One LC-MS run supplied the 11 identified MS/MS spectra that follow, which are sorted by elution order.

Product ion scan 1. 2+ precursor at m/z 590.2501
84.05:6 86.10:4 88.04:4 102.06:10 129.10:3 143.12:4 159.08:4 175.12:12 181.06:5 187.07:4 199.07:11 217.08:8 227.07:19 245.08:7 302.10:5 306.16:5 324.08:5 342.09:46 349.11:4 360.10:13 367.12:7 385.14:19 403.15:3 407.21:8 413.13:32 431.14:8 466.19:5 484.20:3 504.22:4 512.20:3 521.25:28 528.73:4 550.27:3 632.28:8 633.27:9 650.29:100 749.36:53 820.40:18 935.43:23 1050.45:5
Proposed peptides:
  EDDAVENTMR | 99%
Mass error: -1.5 ppm
Explained intensity: 85%
Cleavages seen: 9 of 9
Peak labels:
E-18 immonium 84.05
D immonium 88.04
a1 102.06
int(DA-28) 159.08
y1 175.12
int(DA) 187.07
a2 217.08
b2-18 227.07
b2 245.08
int(DDA) 302.10
y2 306.16
b3-18 342.09
b3 360.10
a4 403.15
y3 407.21
b4-18 413.13
b4 431.14
y4-17 504.22
b5-18 512.20
y4 521.25
y5-18 632.28
y5-17 633.27
y5 650.29
y6 749.36
y7 820.40
y8 935.43
y9 1050.45

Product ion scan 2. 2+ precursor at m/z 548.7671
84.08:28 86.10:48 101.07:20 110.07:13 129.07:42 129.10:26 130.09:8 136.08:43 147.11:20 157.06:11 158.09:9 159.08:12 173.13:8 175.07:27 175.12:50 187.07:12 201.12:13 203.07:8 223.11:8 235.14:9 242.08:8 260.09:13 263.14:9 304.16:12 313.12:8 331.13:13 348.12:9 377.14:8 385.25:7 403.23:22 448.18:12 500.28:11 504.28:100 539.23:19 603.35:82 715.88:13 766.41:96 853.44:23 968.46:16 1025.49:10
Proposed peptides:
  AGDSYVTVER | 99%
Mass error: -0.0 ppm
Explained intensity: 71%
Cleavages seen: 9 of 9
Peak labels:
a2 101.07
b2 129.07
Y immonium 136.08
y1-17 158.09
int(VT-28) 173.13
int(DS-28) 175.07
y1 175.12
int(VT) 201.12
int(DS) 203.07
int(YV-28) 235.14
int(GDS-18) 242.08
int(GDS) 260.09
int(YV) 263.14
y2 304.16
b4-18 313.12
b4 331.13
y3 403.23
y4 504.28
y5 603.35
y6 766.41
y7 853.44
y8 968.46
y9 1025.49

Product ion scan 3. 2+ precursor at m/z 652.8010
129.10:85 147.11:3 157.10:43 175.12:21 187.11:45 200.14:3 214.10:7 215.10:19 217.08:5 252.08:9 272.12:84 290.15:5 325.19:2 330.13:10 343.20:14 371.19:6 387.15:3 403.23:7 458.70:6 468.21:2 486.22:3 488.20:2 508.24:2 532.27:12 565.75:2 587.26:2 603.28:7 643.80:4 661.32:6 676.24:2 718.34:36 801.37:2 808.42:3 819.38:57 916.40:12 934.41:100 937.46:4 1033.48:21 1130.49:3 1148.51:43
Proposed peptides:
  GVDVDTGEELDR | 99%
Mass error: -1.3 ppm
Explained intensity: 94%
Cleavages seen: 10 of 11
Peak labels:
a2 129.10
b2 157.10
y1 175.12
int(VD-28) 187.11
int(VD) 215.10
int(DT) 217.08
b3 272.12
y2 290.15
int(DVD) 330.13
a4 343.20
b4 371.19
y3 403.23
y8-18(2+) 458.70
b5-18 468.21
b5 486.22
y9-18(2+) 508.24
y4 532.27
y10-18(2+) 565.75
b6 587.26
precursor-18(2+) 643.80
y5 661.32
y6 718.34
y7-18 801.37
y7 819.38
y8-18 916.40
y8 934.41
y9 1033.48
b11 1130.49
y10 1148.51

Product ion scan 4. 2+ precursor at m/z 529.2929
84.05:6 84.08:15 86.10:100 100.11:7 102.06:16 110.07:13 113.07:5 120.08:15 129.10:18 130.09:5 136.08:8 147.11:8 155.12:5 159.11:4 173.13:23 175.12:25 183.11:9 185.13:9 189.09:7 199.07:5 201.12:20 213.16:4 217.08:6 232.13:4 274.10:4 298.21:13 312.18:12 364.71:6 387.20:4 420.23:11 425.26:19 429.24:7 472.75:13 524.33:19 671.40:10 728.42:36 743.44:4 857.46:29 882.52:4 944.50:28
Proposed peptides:
  LSEGFVLHR | 99%
Mass error: -0.4 ppm
Explained intensity: 77%
Cleavages seen: 7 of 8
Peak labels:
E-18 immonium 84.05
L/I immonium 86.10
E immonium 102.06
H immonium 110.07
F immonium 120.08
a2 173.13
y1 175.12
b2-18 183.11
int(SE-28) 189.09
int(SE-18) 199.07
b2 201.12
int(VL) 213.16
int(SE) 217.08
int(SEG) 274.10
y6(2+) 364.71
y7-18(2+) 420.23
y3 425.26
y7(2+) 429.24
y8(2+) 472.75
y4 524.33
y5 671.40
y6 728.42
y7 857.46
y8 944.50

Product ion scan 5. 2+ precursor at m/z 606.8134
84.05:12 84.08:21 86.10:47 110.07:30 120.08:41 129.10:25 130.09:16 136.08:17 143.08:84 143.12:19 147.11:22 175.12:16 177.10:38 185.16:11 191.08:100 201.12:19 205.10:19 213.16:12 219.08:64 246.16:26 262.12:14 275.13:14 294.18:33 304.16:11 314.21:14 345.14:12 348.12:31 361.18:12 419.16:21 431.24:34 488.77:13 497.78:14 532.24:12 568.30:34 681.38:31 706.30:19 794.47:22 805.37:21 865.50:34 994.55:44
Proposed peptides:
  SMEALIHHFK | 99%
Mass error: +0.1 ppm
Explained intensity: 66%
Cleavages seen: 8 of 9
Peak labels:
E-18 immonium 84.05
K-17 immonium 84.08
L/I immonium 86.10
H immonium 110.07
F immonium 120.08
y1-18 129.10
y1-17 130.09
y1 147.11
a2 191.08
b2 219.08
int(HH) 275.13
y2 294.18
b3 348.12
b4 419.16
y3 431.24
y8-18(2+) 488.77
y8(2+) 497.78
b5 532.24
y4 568.30
y5 681.38
y6 794.47
y7 865.50
y8 994.55

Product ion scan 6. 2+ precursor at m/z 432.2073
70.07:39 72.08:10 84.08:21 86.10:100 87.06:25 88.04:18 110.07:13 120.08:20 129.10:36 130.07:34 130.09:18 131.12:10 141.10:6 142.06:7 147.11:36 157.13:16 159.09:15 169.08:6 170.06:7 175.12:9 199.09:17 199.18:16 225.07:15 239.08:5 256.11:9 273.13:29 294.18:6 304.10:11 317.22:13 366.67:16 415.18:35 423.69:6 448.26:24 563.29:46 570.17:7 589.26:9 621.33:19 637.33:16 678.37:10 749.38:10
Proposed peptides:
  NWDMGLK | 99%
Mass error: -0.8 ppm
Explained intensity: 54%
Cleavages seen: 4 of 6
Peak labels:
K-17 immonium 84.08
L/I immonium 86.10
a1 87.06
D immonium 88.04
y1-18 129.10
y1-17 130.09
y1 147.11
W immonium 159.09
a2 273.13
int(DMG) 304.10
y3 317.22
y6-17(2+) 366.67
precursor-17(2+) 423.69
y4 448.26
y5 563.29

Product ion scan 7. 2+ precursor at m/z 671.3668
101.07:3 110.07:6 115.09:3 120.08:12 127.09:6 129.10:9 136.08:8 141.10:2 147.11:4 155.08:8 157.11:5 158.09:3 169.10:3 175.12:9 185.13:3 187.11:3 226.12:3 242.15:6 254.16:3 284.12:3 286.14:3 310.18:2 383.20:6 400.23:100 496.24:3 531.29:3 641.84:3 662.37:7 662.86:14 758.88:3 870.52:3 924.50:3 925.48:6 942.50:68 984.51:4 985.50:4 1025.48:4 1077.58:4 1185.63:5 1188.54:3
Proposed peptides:
  RPEFLALDPAGR | 90%
Mass error: -0.8 ppm
Explained intensity: 73%
Cleavages seen: 5 of 11
Peak labels:
F immonium 120.08
int(PA-28) 141.10
y1-18 157.11
y1-17 158.09
int(PA) 169.10
y1 175.12
int(LA) 185.13
int(PAG) 226.12
b2 254.16
int(DPA) 284.12
b3 383.20
y4 400.23
precursor-18(2+) 662.37
precursor-17(2+) 662.86
b8-18 924.50
b8-17 925.48
b8 942.50
y11 1185.63

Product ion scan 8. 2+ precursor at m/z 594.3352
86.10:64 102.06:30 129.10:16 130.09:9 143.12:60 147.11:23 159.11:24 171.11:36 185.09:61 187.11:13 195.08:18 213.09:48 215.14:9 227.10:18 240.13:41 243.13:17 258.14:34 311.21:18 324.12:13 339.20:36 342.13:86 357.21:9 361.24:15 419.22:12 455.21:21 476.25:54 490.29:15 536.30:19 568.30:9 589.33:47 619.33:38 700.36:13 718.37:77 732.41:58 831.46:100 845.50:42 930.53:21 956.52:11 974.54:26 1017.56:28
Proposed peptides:
  GLSVLEIGGGSAK | 99%
Mass error: +0.1 ppm
Explained intensity: 60%
Cleavages seen: 8 of 12
Peak labels:
L/I immonium 86.10
E immonium 102.06
y1-18 129.10
y1-17 130.09
a2 143.12
y1 147.11
int(SV-28) 159.11
b2 171.11
int(SV) 187.11
int(LE-28) 215.14
b3-18 240.13
int(LE) 243.13
b3 258.14
b4-18 339.20
b4 357.21
y5 419.22
y6 476.25
y7 589.33
y8-18 700.36
y8 718.37
y9 831.46
y10 930.53
y11 1017.56

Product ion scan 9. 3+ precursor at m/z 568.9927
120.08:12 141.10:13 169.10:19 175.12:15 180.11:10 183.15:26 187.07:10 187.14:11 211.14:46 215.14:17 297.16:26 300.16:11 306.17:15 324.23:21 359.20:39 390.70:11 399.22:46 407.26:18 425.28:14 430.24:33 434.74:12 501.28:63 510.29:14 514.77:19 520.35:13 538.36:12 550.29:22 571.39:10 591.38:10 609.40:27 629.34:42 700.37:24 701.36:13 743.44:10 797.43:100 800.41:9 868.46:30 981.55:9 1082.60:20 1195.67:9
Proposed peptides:
  ADIPLITLAPAQAAPSR | 99%
Mass error: -0.4 ppm
Explained intensity: 85%
Cleavages seen: 13 of 16
Peak labels:
int(AP-28) 141.10
int(AP) 169.10
y1 175.12
y3(2+) 180.11
int(IP-28) 183.15
b2 187.07
int(IT-28) 187.14
int(IP) 211.14
int(IT) 215.14
int(PAQ) 297.16
b3 300.16
y6-18(2+) 306.17
int(IPL) 324.23
y3 359.20
y8-17(2+) 390.70
y8(2+) 399.22
int(PLIT) 425.28
y4 430.24
y9(2+) 434.74
y5 501.28
b5 510.29
int(PLITL) 538.36
int(PLITLA) 609.40
y6 629.34
y7 700.37
y8 797.43
y9 868.46
y10 981.55
y11 1082.60
y12 1195.67

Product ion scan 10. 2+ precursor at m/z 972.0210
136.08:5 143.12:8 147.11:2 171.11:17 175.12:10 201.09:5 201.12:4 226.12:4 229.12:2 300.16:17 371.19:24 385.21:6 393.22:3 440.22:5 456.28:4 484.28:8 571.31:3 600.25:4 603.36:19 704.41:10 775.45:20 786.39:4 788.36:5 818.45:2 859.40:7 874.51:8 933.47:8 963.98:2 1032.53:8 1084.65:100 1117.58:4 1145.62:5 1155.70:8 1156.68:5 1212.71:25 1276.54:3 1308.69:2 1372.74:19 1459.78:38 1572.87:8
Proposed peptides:
  AVEALSC[Carbamidomethyl]GAPLVATPLAFR | 99%
Mass error: -3.7 ppm
Explained intensity: 85%
Cleavages seen: 14 of 18
Peak labels:
a2 143.12
b2 171.11
y1 175.12
int(EA) 201.09
int(LS) 201.12
int(GAP) 226.12
int(VE) 229.12
b3 300.16
b4 371.19
y3 393.22
a5 456.28
b5 484.28
b6 571.31
y5 603.36
y6 704.41
y7 775.45
b8 788.36
b9 859.40
y8 874.51
y10 1084.65
y11 1155.70
y12 1212.71
y13 1372.74
y14 1459.78
y15 1572.87

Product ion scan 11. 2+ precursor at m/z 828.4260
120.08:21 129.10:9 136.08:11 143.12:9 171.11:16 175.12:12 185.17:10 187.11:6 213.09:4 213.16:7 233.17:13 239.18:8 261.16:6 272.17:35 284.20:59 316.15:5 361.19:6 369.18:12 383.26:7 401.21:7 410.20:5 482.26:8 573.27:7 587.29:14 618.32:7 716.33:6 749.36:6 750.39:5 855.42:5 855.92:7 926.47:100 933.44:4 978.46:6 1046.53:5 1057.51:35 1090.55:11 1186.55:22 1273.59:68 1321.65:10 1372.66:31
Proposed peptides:
  GLIVSEMPIEWEPR | 99%
Mass error: -0.9 ppm
Explained intensity: 72%
Cleavages seen: 11 of 13
Peak labels:
a2 143.12
b2 171.11
y1 175.12
int(IV-28) 185.17
int(VS) 187.11
int(IV) 213.16
y2 272.17
b3 284.20
int(VSE) 316.15
b4 383.26
y3 401.21
y4 587.29
y5 716.33
y7 926.47
y8 1057.51
y9 1186.55
y10 1273.59
y11 1372.66

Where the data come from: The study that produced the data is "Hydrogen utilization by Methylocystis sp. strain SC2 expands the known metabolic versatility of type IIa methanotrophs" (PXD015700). The sample originates from Methylocystis hydrogenophila. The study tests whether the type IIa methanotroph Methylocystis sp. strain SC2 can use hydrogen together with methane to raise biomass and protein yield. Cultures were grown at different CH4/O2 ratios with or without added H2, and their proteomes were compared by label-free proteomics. Enzyme used for proteolysis: trypsin. Mass spectrometer: Q Exactive.